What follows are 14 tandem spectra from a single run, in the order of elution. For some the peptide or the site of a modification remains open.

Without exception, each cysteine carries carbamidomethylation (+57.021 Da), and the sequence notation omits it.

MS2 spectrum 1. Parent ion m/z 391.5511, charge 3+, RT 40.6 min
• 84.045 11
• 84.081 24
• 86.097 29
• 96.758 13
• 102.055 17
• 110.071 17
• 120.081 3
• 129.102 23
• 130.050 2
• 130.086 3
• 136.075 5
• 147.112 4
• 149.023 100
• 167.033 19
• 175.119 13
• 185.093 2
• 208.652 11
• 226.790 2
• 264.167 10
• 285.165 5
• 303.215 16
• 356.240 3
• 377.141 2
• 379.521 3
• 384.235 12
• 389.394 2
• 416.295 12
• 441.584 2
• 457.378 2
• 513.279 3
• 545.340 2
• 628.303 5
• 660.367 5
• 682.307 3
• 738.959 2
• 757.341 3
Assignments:
84.045 → imm(E-H2O)
84.081 → imm(K-NH3)
86.097 → imm(L/I)
102.055 → imm(E)
175.119 → y1+
208.652 → y3++
264.167 → y4-H2O++
303.215 → y2+
356.240 → a3+
384.235 → b3+
416.295 → y3+
513.279 → b4+
545.340 → y4+
628.303 → b5+
660.367 → y5+
757.341 → b6+
Best match: RNLEDEIKR
Conf.: 99%
Other candidates: none in contention
Elemental formula: C48H85N17O17 | Mass error: +0.5 ppm | Observed mass: 1171.631 Da | Order not shown by the fragments: R1-L3

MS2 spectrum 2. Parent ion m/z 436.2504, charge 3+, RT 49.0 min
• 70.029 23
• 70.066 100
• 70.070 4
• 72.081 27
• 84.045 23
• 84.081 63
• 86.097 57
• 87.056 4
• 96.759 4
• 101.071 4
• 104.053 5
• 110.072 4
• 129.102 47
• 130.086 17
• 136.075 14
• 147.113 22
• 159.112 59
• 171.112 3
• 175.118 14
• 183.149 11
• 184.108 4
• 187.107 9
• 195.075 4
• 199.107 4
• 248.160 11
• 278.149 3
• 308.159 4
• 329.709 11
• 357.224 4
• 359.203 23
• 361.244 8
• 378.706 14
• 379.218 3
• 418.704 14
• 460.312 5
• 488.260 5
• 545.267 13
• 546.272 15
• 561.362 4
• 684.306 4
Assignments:
70.066 → imm(P)
72.081 → imm(V)
84.081 → imm(K-NH3)
86.097 → imm(L/I)
87.056 → imm(N)
129.102 → b2++
130.086 → y1-NH3+
136.075 → imm(Y)
147.113 → y1+
171.112 → int. PT-CO
199.107 → int. PT
248.160 → y2+
329.709 → y6++
361.244 → y3+
460.312 → y4+
561.362 → y5+
Best match: KKYDNPTVLTK
Conf.: 99%
Other candidates: none in contention
Elemental formula: C59H99N15O18 | Mass error: +0.1 ppm | Observed mass: 1305.729 Da | Order not shown by the fragments: Y3-N5

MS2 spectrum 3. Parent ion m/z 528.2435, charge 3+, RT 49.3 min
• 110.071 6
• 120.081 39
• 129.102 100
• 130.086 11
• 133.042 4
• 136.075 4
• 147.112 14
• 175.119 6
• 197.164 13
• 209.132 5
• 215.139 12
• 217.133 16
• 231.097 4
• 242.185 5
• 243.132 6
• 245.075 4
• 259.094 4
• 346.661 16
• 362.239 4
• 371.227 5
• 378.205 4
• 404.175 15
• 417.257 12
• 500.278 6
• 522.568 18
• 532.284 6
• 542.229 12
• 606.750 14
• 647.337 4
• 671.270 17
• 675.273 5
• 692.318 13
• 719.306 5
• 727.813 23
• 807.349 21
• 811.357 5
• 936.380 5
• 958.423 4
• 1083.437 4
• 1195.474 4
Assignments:
120.081 → imm(F)
129.102 → y1-H2O+
130.086 → y1-NH3+
133.042 → imm(C(cam))
147.112 → y1+
209.132 → y3++
215.139 → int. LE-CO
231.097 → int. EE-CO
242.185 → b2+
243.132 → int. LE
245.075 → int. ED
259.094 → int. EE
346.661 → y5++
371.227 → b3+
404.175 → y6++
417.257 → y3+
500.278 → b4+
522.568 → parent-NH3+++
532.284 → y4+
542.229 → y8++
606.750 → y9++
647.337 → b5+
671.270 → y10++
692.318 → y5+
719.306 → y11-NH3++
727.813 → y11++
807.349 → y6+
936.380 → y7+
1083.437 → y8+
1195.474 → y9-NH3+
Best match: KLEEFEDCDRNK
Conf.: 99%
Other candidates: none in contention
Elemental formula: C65H103N19O25S | Mass error: -0.4 ppm | Observed mass: 1581.709 Da | Order not shown by the fragments: R10-N11

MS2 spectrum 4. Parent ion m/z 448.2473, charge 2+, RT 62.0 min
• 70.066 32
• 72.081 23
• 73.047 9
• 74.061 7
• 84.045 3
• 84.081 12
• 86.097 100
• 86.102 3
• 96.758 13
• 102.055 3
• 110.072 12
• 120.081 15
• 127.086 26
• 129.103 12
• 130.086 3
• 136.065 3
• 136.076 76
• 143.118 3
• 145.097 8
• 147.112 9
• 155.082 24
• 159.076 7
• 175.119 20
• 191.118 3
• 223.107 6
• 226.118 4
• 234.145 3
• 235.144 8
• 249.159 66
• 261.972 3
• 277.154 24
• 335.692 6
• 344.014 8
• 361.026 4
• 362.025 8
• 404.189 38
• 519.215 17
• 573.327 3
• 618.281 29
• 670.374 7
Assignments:
70.066 → imm(P)
84.045 → imm(E-H2O)
84.081 → imm(K-NH3)
86.097 → imm(L/I)
102.055 → imm(E)
127.086 → a2+
129.103 → y1-H2O+
130.086 → y1-NH3+
147.112 → y1+
155.082 → b2+
226.118 → b3+
234.145 → y2+
335.692 → y6++
573.327 → y5+
670.374 → y6+
Best match: GPAPPLESK
Conf.: 98%
Other candidates: none in contention
Elemental formula: C40H66N10O13 | Mass error: -1.2 ppm | Observed mass: 894.480 Da | Order not shown by the fragments: G1-P2, P5-E7

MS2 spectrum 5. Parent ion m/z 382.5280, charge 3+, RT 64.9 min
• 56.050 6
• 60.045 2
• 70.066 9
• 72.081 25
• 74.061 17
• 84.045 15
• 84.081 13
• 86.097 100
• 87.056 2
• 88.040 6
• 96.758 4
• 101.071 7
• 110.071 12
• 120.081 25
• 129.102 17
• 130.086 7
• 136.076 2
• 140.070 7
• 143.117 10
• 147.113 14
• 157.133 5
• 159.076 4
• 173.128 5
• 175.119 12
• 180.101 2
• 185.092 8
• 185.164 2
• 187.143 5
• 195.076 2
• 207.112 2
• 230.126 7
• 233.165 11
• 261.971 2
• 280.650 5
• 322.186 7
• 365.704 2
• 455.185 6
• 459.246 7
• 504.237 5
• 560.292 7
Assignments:
74.061 → imm(T)
84.045 → imm(Q-NH3)
86.097 → imm(L/I)
88.040 → imm(D)
101.071 → a1+
110.071 → imm(H)
120.081 → imm(F)
175.119 → y1+
230.126 → y3++
280.650 → y4++
322.186 → y2+
365.704 → y6++
455.185 → b5-H2O+
459.246 → y3+
560.292 → y4+
Best match: QTDAGITHFR
Conf.: 99%
Other candidates: none in contention
Elemental formula: C49H76N16O16 | Mass error: -0.3 ppm | Observed mass: 1144.562 Da | Order not shown by the fragments: Q1-A4, G5-I6

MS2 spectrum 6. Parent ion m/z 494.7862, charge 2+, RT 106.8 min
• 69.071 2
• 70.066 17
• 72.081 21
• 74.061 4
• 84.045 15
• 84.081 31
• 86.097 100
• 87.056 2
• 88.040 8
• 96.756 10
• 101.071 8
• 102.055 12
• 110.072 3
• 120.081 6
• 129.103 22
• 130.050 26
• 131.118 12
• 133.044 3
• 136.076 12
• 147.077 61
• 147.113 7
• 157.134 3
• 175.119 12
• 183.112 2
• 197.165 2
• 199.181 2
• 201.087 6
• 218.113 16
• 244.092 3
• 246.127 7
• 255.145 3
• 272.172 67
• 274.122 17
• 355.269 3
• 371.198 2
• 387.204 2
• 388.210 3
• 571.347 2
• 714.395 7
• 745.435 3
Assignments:
72.081 → imm(V)
74.061 → imm(T)
84.045 → imm(E-H2O)
84.081 → imm(K-NH3)
86.097 → imm(L/I)
101.071 → imm(Q)
102.055 → imm(E)
130.050 → y1-NH3+
147.077 → y1+
201.087 → y2-NH3+
218.113 → y2+
355.269 → b3+
571.347 → b5+
Best match: KLLSEVTAQ
Conf.: 99%
Other candidates: none in contention
Elemental formula: C43H77N11O15 | Mass error: -2.2 ppm | Observed mass: 987.558 Da | Order not shown by the fragments: K1-L3, S4-E5, V6-T7

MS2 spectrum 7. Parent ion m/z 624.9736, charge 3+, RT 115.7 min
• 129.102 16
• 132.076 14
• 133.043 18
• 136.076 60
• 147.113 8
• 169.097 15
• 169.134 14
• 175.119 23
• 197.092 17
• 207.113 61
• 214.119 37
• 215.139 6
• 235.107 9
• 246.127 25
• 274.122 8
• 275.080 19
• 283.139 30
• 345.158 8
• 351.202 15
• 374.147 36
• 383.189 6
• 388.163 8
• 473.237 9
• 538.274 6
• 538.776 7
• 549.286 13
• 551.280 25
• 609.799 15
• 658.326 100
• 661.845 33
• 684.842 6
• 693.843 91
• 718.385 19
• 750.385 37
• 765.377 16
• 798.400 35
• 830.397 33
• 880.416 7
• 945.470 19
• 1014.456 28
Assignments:
133.043 → imm(C(cam))
169.097 → int. AP
175.119 → y1+
197.092 → b2-NH3+
214.119 → b2+
246.127 → int. CI-CO
274.122 → int. CI
275.080 → int. NC
345.158 → int. CIA
374.147 → b3+
383.189 → y6++
388.163 → int. NCI
551.280 → int. PGPIAD
609.799 → y11++
658.326 → y12++
661.845 → y13-CH4SO++
684.842 → y13-H2O++
693.843 → y13++
718.385 → y14-CH4SO++
750.385 → y14++
798.400 → y15-CH4SO++
830.397 → y15++
Best match: VNCIAPGPIADTEGM(+15.99)RR
Conf.: 90%
Other candidates: none in contention
Elemental formula: C76H129N25O26S2 | Mass error: +0.4 ppm | Observed mass: 1871.899 Da | Order not shown by the fragments: V1-N2, G7-D11, T12-R16

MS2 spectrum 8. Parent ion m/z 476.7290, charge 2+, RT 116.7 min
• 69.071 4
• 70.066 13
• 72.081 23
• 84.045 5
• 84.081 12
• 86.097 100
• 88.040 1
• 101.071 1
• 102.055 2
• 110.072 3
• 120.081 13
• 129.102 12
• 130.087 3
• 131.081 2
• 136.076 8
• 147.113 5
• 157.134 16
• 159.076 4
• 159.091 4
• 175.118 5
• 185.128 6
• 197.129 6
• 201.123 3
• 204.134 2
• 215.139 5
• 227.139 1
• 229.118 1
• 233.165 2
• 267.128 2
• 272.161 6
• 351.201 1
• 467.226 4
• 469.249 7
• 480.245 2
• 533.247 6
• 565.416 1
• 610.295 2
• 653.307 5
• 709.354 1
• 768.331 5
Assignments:
84.045 → imm(E-H2O)
86.097 → imm(L/I)
88.040 → imm(D)
102.055 → imm(E)
136.076 → imm(Y)
157.134 → a2+
159.091 → imm(W)
175.118 → y1+
185.128 → b2+
272.161 → a3+
467.226 → y3+
653.307 → y4+
768.331 → y5+
Best match: IADWYER
Conf.: 95%
Other candidates: none in contention
Elemental formula: C44H61N11O13 | Mass error: -1.7 ppm | Observed mass: 951.443 Da | Order not shown by the fragments: I1-A2, Y5-E6

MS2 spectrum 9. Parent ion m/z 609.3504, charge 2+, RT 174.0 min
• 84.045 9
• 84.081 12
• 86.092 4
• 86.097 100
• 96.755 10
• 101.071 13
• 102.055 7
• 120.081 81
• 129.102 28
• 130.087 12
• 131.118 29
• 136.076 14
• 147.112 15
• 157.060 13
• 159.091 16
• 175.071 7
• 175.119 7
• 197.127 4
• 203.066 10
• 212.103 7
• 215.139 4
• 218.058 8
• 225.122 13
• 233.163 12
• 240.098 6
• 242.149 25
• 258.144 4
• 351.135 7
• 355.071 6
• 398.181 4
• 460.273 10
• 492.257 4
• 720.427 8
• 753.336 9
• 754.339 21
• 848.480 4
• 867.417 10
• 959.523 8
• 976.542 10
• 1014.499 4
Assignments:
84.045 → imm(E-H2O)
84.081 → imm(K-NH3)
86.097 → imm(L/I)
101.071 → imm(Q)
102.055 → imm(E)
120.081 → imm(F)
129.102 → y1-H2O+
130.087 → y1-NH3+
147.112 → y1+
225.122 → b2-NH3+
242.149 → b2+
258.144 → y2-H2O+
460.273 → y4+
720.427 → y6+
848.480 → y7+
959.523 → y8-NH3+
976.542 → y8+
Best match: LQQQFLALEK
Conf.: 99%
Other candidates: none in contention
Elemental formula: C56H92N14O16 | Mass error: +3.8 ppm | Observed mass: 1216.686 Da | Order not shown by the fragments: L1-Q2, F5-L6, A7-E9

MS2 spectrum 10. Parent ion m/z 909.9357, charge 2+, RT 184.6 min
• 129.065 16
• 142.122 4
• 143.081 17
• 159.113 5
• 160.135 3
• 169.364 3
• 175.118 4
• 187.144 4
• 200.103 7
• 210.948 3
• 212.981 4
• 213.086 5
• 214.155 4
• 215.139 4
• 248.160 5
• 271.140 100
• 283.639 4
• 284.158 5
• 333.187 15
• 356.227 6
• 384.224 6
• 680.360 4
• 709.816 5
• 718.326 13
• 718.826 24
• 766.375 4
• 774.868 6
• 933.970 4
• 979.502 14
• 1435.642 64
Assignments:
143.081 → b2+
175.118 → y1+
200.103 → int. AQ
213.086 → int. PD
271.140 → b3+
333.187 → y3+
356.227 → a4+
384.224 → b4+
709.816 → y13-NH3++
718.326 → y13++
774.868 → y14++
979.502 → y9+
1435.642 → y13+
Best match: AAQLPDEDANNSFLGTR
Conf.: 90%
Other candidates: none in contention
Elemental formula: C76H119N23O29 | Mass error: +1.3 ppm | Observed mass: 1817.857 Da | Order not shown by the fragments: P5-D8, A9-L14, G15-T16

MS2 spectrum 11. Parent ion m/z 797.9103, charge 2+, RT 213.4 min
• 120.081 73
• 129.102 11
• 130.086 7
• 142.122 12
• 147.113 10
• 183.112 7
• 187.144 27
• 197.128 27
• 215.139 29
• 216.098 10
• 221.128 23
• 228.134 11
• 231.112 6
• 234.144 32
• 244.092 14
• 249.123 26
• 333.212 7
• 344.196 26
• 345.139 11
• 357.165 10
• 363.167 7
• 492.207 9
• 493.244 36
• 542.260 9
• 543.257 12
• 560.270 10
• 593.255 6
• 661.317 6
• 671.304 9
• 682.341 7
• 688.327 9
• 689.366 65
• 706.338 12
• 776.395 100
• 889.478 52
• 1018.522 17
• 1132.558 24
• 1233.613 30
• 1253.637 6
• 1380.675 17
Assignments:
120.081 → imm(F)
129.102 → y1-H2O+
130.086 → y1-NH3+
147.113 → y1+
187.144 → a2+
197.128 → b2-H2O+
215.139 → b2+
216.098 → int. TN
221.128 → int. TF-CO
231.112 → int. TF-H2O
234.144 → y2+
244.092 → int. NE
249.123 → int. TF
333.212 → y3+
344.196 → b3-H2O+
345.139 → int. TNE
363.167 → int. FTN
492.207 → int. FTNE
493.244 → y4+
543.257 → int. PVCVS
560.270 → b5-NH3+
688.327 → b6-H2O+
689.366 → y6+
706.338 → b6+
776.395 → y7+
889.478 → y8+
1018.522 → y9+
1132.558 → y10+
1233.613 → y11+
1380.675 → y12+
Best match: ITFTNEISPVCVSK
Conf.: 99%
Other candidates: none in contention
Elemental formula: C70H115N17O23S | Mass error: -0.8 ppm | Observed mass: 1593.806 Da | Order not shown by the fragments: I1-T2, P9-V10

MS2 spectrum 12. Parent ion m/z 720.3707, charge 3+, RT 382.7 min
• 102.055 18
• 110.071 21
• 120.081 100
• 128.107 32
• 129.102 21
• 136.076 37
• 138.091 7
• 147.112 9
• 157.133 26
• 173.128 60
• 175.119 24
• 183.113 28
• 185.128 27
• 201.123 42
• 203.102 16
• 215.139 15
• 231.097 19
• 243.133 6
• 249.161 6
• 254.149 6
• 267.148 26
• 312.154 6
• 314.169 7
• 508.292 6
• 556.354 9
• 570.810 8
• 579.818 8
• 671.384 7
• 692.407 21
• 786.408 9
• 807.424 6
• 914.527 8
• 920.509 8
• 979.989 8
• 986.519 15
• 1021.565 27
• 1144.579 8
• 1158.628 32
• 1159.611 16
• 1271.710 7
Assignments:
102.055 → imm(E)
110.071 → imm(H)
136.076 → imm(Y)
157.133 → int. LA-CO
173.128 → a2+
175.119 → y1+
183.113 → b2-H2O+
185.128 → int. LA
201.123 → b2+
203.102 → int. TE-CO
215.139 → int. TL
231.097 → int. TE
312.154 → b3-H2O+
508.292 → y4+
570.810 → y10-H2O++
579.818 → y10++
692.407 → y6+
807.424 → y7+
920.509 → y8+
979.989 → y17++
1021.565 → y9+
1158.628 → y10+
1271.710 → y11+
Best match: VTENTDDLIHTLDLAYGIR
Conf.: 99%
Other candidates: none in contention
Elemental formula: C94H151N25O33 | Mass error: -0.2 ppm | Observed mass: 2158.090 Da | Order not shown by the fragments: V1-T2, E3-L8, L14-A15, Y16-I18

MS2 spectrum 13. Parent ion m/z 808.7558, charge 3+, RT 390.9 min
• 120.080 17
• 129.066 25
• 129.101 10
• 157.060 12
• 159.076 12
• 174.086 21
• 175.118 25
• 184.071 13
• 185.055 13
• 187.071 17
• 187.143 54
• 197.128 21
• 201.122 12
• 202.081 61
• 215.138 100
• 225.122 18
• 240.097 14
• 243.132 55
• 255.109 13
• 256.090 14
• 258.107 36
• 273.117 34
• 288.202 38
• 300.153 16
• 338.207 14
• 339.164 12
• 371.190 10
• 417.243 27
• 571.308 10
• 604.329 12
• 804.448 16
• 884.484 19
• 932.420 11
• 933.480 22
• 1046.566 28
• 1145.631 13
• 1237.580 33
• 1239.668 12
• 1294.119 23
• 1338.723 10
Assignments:
129.101 → y1-H2O+
215.138 → a2+
225.122 → b2-H2O+
243.132 → b2+
338.207 → b3-H2O+
884.484 → y8+
1239.668 → y12+
1338.723 → y13+
Best match: EILSDSNPMVVANAVASLSEIHK
Conf.: 60%
Other candidates: none of these, probability 40%
Observed mass: 2423.246 Da
Apparently also in the isolation window: TIEQVIESIELNTK, charge 2, m/z 808.94; its peaks: b5+ 571.308, y5+ 604.329, y7+ 804.448, y9+ 1046.566

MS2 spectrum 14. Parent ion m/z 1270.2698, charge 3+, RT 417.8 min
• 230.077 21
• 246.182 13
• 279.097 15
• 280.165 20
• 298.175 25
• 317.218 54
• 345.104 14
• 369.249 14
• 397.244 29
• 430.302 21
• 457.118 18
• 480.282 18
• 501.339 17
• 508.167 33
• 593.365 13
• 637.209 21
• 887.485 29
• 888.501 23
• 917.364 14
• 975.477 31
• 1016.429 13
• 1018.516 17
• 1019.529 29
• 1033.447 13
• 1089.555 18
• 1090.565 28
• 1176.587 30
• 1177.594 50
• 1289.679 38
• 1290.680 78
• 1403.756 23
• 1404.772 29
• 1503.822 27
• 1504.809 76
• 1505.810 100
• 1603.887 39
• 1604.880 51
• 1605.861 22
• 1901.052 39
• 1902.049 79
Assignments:
975.477 → y9+
1176.587 → y21++
Best match: EIIESAGDEEAELAKEVAESFMNEVLPATEFGEPK
Conf.: 60%
Other candidates: none of these, probability 40%
Observed mass: 3807.788 Da

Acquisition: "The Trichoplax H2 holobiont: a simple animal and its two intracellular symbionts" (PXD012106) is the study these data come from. Material from Trichoplax sp. H2 was analysed. The proteins underwent trypsin digestion. Measured on Q Exactive (HCD).